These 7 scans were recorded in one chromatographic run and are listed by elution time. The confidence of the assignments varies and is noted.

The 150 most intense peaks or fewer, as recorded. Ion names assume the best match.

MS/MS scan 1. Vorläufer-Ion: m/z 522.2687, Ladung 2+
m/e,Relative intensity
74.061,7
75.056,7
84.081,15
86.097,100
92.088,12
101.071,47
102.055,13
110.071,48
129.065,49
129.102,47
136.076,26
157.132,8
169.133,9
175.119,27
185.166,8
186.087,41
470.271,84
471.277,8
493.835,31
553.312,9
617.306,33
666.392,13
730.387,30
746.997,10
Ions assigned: 175.119 [y1 +R], 470.271 [y4 +PPT], 617.306 [y5 +M[+15.9949]], 730.387 [y6 +I], 129.065 [b2 +GA], 186.087 [b3 +G], 666.392 [y6-CH4SO], 101.071 [a2], 74.061 [immonium T], 86.097 [immonium L/I], 471.277 [y4+i]
Peptide: GAGQIM[+15.9949]PPTR
How sure: 95%
Calculated mass: 1042.5230 Da
Precursor neutral mass: 1042.523 Da

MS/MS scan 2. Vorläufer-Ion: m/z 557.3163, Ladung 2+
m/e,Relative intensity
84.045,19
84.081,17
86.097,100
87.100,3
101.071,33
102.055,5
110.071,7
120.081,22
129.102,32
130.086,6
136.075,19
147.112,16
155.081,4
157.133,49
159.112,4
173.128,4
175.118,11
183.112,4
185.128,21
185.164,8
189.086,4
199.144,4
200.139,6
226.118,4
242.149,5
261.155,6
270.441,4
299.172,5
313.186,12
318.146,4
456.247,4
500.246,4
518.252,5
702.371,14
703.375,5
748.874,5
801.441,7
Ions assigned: 147.112 [y1 +K], 261.155 [y2 +N], 518.252 [y4 +EQ], 702.371 [y6 +AL], 801.441 [y7 +V], 185.128 [b2 +AL], 313.186 [b3 +Q], 129.102 [y1-H2O], 130.086 [y1-NH3], 500.246 [y4-H2O], 456.247 [y8-H2O²⁺], 157.133 [a2], 242.149 [internal LQ], 299.172 [internal QVA], 84.045 [immonium E-H2O], 84.081 [immonium K-NH3], 86.097 [immonium L/I], 101.071 [immonium Q], 102.055 [immonium E], 87.100 [immonium L/I+i], 703.375 [y6+i]
Peptide: ALQVALEQNK
How sure: 90%
Calculated mass: 1112.6190 Da
Precursor neutral mass: 1112.618 Da

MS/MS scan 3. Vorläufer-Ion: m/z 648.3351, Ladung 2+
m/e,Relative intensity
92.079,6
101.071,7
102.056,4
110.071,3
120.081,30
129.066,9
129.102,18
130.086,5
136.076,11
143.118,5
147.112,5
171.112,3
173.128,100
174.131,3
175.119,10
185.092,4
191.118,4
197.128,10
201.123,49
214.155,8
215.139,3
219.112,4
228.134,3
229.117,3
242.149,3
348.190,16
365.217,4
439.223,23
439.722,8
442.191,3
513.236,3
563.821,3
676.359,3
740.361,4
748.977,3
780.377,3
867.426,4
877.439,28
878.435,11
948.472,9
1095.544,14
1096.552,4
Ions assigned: no ion series assigned
Peptide: no confident match
Precursor neutral mass: 1294.656 Da

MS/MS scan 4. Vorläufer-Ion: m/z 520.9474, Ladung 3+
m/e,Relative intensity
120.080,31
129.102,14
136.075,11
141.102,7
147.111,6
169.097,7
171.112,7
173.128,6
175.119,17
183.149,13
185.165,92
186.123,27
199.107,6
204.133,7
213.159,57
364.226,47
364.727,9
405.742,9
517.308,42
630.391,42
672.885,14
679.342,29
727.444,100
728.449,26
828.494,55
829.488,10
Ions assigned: 147.111 [y1 +K], 204.133 [y2 +G], 517.308 [y5 +ELA], 630.391 [y6 +I], 727.444 [y7 +P], 364.226 [y7²⁺], 186.123 [y4-NH3²⁺], 136.075 [immonium Y], 364.727 [y7²⁺+i], 728.449 [y7+i]
Peptide: IDSNYQLPIELAGK
How sure: 90%
Calculated mass: 1559.8195 Da
Precursor neutral mass: 1559.820 Da

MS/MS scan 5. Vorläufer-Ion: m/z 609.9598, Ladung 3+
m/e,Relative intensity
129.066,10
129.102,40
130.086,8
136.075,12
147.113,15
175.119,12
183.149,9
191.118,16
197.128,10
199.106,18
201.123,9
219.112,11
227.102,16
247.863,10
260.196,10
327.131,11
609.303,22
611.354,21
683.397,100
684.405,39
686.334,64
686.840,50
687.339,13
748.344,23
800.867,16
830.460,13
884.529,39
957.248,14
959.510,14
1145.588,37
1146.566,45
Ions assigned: 147.113 [y1 +K], 683.397 [y5], 830.460 [y6 +F], 959.510 [y7 +E], 1145.588 [y9 +GE], 686.334 [y11²⁺ +PE], 800.867 [y14²⁺ +GGD], 129.066 [b2 +GA], 129.102 [y1-H2O], 130.086 [y1-NH3], 199.106 [internal PE-CO], 227.102 [internal PE], 327.131 [internal GGDP], 684.405 [y5+i], 686.840 [y11²⁺+i], 687.339 [y11²⁺+2i]
Peptide: GAVGGDPEGEEFPWRPK
How sure: 99%
Calculated mass: 1826.8588 Da
Precursor neutral mass: 1826.858 Da

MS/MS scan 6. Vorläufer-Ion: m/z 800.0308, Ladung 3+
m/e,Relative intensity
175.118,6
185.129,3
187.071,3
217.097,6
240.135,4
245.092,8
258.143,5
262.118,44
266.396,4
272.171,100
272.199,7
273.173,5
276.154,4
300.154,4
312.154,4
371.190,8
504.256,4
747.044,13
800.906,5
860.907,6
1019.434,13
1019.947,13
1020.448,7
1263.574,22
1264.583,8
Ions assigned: 276.154 [y2 +EK], 504.256 [y4 +EV], 1263.574 [y11], 860.907 [y15²⁺], 1019.434 [y18²⁺ +GEM], 262.118 [b2 +FN], 258.143 [y2-H2O], 245.092 [b2-NH3], 300.154 [internal AEV], 371.190 [internal AAEV], 1264.583 [y11+i]
Peptide: FNVGEMAEEKPEEDFAAEVEK
How sure: 90%
Calculated mass: 2397.0682 Da
Precursor neutral mass: 2397.071 Da

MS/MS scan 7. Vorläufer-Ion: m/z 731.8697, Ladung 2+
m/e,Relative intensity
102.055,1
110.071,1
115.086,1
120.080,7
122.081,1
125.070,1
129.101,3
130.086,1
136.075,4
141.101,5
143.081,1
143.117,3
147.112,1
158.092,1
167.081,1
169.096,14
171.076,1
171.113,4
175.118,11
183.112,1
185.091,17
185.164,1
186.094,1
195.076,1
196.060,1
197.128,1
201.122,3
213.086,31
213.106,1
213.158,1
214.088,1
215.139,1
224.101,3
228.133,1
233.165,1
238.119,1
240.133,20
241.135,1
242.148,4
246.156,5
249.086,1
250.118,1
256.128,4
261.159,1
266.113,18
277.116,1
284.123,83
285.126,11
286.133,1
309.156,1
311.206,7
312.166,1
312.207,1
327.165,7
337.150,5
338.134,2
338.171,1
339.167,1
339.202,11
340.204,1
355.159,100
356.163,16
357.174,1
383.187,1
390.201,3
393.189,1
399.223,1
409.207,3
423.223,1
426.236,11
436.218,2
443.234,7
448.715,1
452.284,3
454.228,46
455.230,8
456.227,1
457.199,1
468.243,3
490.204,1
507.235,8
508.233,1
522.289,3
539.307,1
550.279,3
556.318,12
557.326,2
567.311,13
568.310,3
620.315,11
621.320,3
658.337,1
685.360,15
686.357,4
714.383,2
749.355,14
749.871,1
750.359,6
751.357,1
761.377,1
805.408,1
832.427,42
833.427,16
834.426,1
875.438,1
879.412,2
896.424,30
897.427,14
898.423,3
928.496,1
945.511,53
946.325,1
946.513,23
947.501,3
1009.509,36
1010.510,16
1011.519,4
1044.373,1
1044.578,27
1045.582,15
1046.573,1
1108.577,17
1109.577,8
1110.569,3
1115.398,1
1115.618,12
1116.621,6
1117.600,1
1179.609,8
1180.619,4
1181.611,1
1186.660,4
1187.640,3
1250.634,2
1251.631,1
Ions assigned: 175.118 [y1 +R], 246.156 [y2 +A], 393.189 [y3 +M[+15.9949]], 507.235 [y4 +N], 620.315 [y5 +I], 749.355 [y6 +E], 896.424 [y7 +F], 448.715 [y7²⁺], 1009.509 [y8 +L], 1108.577 [y9 +V], 1179.609 [y10 +A], 213.086 [b2 +DP], 284.123 [b3 +A], 355.159 [b4 +A], 454.228 [b5 +V], 567.311 [b6 +L], 714.383 [b7 +F], 158.092 [y1-NH3], 443.234 [y4-CH4SO], 490.204 [y4-NH3], 556.318 [y5-CH4SO], 685.360 [y6-CH4SO], 832.427 [y7-CH4SO], 945.511 [y8-CH4SO], 1044.578 [y9-CH4SO], 1115.618 [y10-CH4SO], 195.076 [b2-H2O], 266.113 [b3-H2O], 337.150 [b4-H2O], 436.218 [b5-H2O], 185.091 [a2], 256.128 [a3], 327.165 [a4], 115.086 [internal AA-CO], 141.101 [internal PA-CO], 143.081 [internal AA], 143.117 [internal AV-CO], 169.096 [internal PA], 171.113 [internal AV], 185.164 [internal VL-CO], 213.158 [internal VL], 228.133 [internal IN], 233.165 [internal LF-CO], 240.133 [internal PAA], 242.148 [internal AAV], 261.159 [internal LF], 277.116 [internal FE], 339.167 [internal EIN-H2O], 339.202 [internal PAAV], 357.174 [internal EIN], 390.201 [internal LFE], 452.284 [internal PAAVL], 102.055 [immonium E], 120.080 [immonium F], 186.094 [a2+i], 214.088 [b2+i], 241.135 [internal PAA+i], 285.126 [b3+i], 340.204 [internal PAAV+i], 356.163 [b4+i], 455.230 [b5+i], 508.233 [y4+i], 557.326 [y5-CH4SO+i], 568.310 [b6+i], 621.320 [y5+i], 686.357 [y6-CH4SO+i], 750.359 [y6+i], 751.357 [y6+2i], 833.427 [y7-CH4SO+i], 834.426 [y7-CH4SO+2i], 897.427 [y7+i], 898.423 [y7+2i], 946.513 [y8-CH4SO+i], 1010.510 [y8+i], 1011.519 [y8+2i], 1045.582 [y9-CH4SO+i], 1109.577 [y9+i], 1116.621 [y10-CH4SO+i], 1180.619 [y10+i]
Peptide: DPAAVLFEINM[+15.9949]AR
How sure: 99%
Calculated mass: 1461.7286 Da
Precursor neutral mass: 1461.725 Da

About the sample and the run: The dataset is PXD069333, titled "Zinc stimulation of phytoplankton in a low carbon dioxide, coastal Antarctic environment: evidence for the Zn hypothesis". Shipboard incubation experiments with natural coastal Antarctic phytoplankton communities tested whether zinc, iron and vitamin B12 limit growth. Seawater was amended with iron, zinc, B12, combinations, or the iron chelator desferrioxamine B, and the biomass was analysed by metaproteomics to detect zinc and iron stress proteins. Conditions of this sample: organism: marine phytoplankton community (marine metagenome); material: seawater particulate biomass on GFF filter; setting: coastal Antarctic surface ocean, shipboard incubation; treatment: iron + zinc. Proteins were cut into peptides with trypsin. The experiment used Orbitrap Fusion as its mass spectrometer.